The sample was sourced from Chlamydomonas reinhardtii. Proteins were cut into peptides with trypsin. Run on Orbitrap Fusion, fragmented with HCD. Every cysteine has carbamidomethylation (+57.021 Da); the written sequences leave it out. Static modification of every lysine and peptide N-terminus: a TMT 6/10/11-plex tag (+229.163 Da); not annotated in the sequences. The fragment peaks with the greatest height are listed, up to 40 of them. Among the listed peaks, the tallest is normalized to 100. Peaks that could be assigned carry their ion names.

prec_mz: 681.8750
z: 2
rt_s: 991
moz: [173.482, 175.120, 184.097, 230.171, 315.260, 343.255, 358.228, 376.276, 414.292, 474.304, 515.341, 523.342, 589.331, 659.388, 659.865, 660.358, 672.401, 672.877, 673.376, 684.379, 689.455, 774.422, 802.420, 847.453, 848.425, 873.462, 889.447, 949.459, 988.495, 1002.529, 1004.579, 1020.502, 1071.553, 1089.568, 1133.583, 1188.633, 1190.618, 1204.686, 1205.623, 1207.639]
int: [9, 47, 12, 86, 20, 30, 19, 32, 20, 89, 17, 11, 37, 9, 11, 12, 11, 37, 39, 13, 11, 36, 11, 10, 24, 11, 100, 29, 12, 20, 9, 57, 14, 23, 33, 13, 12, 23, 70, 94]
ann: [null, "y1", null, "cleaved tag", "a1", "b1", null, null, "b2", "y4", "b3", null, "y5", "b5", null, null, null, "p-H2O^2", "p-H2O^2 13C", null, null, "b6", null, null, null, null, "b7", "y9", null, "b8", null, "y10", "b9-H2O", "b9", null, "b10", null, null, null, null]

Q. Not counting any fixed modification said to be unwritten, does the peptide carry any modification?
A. Nope.

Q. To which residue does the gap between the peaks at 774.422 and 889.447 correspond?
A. The gap is 115.025, which matches aspartate (D), residue mass 115.027.

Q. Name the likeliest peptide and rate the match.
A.
  LATGSDDLSVR, confident, 99%

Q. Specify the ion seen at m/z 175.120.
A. m/z 175.120 represents y1, namely the last residue (R), charge 1+.

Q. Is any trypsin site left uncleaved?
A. None present.

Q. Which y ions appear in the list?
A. y1, y4, y5, y9 and y10.